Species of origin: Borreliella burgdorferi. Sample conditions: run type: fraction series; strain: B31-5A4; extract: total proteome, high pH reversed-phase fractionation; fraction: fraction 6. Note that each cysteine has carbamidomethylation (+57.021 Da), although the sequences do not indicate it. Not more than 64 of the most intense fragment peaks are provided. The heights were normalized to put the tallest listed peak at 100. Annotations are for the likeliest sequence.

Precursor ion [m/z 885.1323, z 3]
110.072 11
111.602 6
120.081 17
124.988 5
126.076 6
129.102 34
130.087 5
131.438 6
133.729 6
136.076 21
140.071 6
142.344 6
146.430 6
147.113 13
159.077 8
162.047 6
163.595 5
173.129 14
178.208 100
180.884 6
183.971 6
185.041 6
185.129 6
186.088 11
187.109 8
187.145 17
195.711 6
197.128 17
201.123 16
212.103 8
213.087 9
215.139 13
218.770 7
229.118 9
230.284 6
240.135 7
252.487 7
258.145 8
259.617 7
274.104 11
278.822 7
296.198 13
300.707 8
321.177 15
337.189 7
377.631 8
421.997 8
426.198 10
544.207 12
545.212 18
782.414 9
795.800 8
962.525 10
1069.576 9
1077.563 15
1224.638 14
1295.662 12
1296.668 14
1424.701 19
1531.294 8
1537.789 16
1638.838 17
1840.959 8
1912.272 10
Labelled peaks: none made
Best candidate: not identified
Observed mass: 2652.375 Da